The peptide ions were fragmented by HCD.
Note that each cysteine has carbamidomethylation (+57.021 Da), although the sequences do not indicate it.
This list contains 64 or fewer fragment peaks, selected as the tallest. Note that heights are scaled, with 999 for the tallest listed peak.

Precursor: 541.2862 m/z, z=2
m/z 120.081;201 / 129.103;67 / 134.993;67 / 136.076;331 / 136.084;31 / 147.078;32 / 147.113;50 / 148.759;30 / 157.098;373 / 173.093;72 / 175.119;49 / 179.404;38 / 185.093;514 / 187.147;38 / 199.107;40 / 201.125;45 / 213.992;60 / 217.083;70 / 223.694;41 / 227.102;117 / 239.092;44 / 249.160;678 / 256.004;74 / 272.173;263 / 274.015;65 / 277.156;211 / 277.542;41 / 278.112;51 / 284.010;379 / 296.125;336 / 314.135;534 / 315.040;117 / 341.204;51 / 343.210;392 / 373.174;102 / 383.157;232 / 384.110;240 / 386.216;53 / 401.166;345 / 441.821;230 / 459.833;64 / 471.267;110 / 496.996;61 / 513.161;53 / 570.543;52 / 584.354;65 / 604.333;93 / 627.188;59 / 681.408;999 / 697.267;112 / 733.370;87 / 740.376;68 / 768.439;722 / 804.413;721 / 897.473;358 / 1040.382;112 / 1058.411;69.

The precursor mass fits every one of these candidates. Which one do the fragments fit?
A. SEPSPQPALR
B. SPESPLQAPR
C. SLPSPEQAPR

Answer: B (SPESPLQAPR).

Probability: 99%
Fragment assignments: y1+ = 175.12 | y2+ = 272.17 | y3+ = 343.21 | y4+ = 471.27 | y5+ = 584.35 | y6+ = 681.41 | y6++ = 341.20 | y7+ = 768.44 | y8+ = 897.47 | b2+ = 185.09 | b3+ = 314.14 | b4+ = 401.17 | b3-H2O+ = 296.13 | b4-H2O+ = 383.16 | a2+ = 157.10 | a4+ = 373.17 | PE-CO internal = 199.11 | ES internal = 217.08 | PE internal = 227.10